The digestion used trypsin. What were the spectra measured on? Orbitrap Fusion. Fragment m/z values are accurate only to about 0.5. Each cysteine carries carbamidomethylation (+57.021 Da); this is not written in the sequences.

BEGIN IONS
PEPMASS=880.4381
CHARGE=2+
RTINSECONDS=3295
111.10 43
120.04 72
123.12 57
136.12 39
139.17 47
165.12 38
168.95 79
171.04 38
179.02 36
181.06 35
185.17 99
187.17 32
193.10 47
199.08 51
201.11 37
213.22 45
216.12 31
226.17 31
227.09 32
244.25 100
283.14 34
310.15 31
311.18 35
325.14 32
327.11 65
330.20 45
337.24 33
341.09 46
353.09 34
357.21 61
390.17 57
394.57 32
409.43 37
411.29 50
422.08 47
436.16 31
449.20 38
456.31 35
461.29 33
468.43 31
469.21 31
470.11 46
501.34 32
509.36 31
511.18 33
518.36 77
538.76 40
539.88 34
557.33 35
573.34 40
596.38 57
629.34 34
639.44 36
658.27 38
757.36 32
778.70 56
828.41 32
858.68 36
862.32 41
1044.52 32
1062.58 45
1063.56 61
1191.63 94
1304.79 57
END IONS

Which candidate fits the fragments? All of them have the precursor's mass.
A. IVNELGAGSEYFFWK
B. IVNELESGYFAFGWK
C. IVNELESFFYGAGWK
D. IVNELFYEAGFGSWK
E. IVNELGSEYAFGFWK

Choice C, IVNELESFFYGAGWK. In terms of matched b and y ions, the counts are 7 for A, 8 for B, 11 for C, 7 for D and 6 for E.

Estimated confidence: 0.99
Matched peaks:
120.04	imm. F
136.12	imm. Y
185.17	a2
213.22	b2
390.17	y3
456.31	b4
461.29	y4
518.36	y5
596.38	y10++
828.41	y7
1062.58	y9
1191.63	y10
1304.79	y11